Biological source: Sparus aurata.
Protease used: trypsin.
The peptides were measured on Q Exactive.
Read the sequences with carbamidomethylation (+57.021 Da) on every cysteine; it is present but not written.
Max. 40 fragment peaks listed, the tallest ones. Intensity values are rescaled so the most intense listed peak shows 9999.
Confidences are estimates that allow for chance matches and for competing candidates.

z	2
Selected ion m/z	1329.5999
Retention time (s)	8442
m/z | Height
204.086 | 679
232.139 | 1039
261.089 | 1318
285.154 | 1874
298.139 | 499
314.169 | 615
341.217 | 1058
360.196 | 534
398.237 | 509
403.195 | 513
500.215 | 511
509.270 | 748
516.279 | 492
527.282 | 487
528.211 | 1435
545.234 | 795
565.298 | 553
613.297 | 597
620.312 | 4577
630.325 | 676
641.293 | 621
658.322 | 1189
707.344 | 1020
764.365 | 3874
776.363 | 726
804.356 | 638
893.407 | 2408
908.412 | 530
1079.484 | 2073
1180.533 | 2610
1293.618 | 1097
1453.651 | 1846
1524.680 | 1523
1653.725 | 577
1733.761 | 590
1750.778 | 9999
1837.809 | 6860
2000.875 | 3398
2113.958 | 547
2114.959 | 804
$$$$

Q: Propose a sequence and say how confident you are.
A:
1) MELGNLYSPEACLTWEGSPYQGR (high)

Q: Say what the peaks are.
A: y2 (232.139) | b2 (261.089) | internal-LGN (285.154) | internal-PEA (298.139) | y3 (360.196) | internal-LGNL (398.237) | b5-17 (528.211) | b5 (545.234) | y5 (620.312) | a6 (630.325) | b6-17 (641.293) | b6 (658.322) | y6 (707.344) | y7 (764.365) | b7-17 (804.356) | y8 (893.407) | b8 (908.412) | y9 (1079.484) | y10 (1180.533) | y11 (1293.618) | y12 (1453.651) | y13 (1524.680) | y14 (1653.725) | y15-17 (1733.761) | y15 (1750.778) | y16 (1837.809) | y17 (2000.875) | y18 (2113.958) | y18 iso1 (2114.959)